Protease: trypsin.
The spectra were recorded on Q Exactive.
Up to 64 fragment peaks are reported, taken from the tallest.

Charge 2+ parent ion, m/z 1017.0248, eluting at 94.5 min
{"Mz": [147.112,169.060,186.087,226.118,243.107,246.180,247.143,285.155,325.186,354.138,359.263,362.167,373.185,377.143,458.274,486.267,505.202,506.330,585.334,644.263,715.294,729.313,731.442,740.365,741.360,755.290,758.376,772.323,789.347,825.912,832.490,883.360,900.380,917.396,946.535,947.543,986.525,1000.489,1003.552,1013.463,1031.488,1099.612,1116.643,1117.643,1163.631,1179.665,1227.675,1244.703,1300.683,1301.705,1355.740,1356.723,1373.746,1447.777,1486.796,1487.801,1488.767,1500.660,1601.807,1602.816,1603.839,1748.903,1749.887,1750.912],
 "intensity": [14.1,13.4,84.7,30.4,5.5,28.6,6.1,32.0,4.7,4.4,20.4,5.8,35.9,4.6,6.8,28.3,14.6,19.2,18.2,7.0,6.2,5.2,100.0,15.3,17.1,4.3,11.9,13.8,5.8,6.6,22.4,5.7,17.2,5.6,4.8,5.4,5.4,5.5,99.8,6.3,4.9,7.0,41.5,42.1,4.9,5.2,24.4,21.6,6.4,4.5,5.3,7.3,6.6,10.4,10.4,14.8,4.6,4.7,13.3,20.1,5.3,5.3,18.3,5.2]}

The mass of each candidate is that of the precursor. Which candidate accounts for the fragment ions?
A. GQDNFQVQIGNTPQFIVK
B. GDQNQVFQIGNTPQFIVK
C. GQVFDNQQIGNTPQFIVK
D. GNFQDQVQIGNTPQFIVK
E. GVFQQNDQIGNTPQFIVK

C. Matched fragment ions of the b and y series: 13 for A, 12 for B, 17 for C, 12 for D and 13 for E.

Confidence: 0.99
Assignments: 147.112 -> y1, 246.180 -> y2, 359.263 -> y3, 506.330 -> y4, 731.442 -> y6, 832.490 -> y7, 946.535 -> y8, 1003.552 -> y9, 1116.643 -> y10, 1244.703 -> y11, 1486.796 -> y13, 1601.807 -> y14, 1748.903 -> y15, 186.087 -> b2, 285.155 -> b3, 789.347 -> b7, 917.396 -> b8, 986.525 -> y9-NH3, 1099.612 -> y10-NH3, 1227.675 -> y11-NH3, 1355.740 -> y12-NH3, 169.060 -> b2-NH3, 644.263 -> b6-NH3, 772.323 -> b7-NH3, 900.380 -> b8-NH3, 1013.463 -> b9-NH3, 226.118 -> internal PQ, 243.107 -> internal NQ, 247.143 -> internal VF, 362.167 -> internal VFD, 373.185 -> internal PQF, 377.143 -> internal FDN, 486.267 -> internal PQFI, 505.202 -> internal FDNQ, 585.334 -> internal PQFIV, 947.543 -> y8 iso1, 1117.643 -> y10 iso1, 1487.801 -> y13 iso1, 1602.816 -> y14 iso1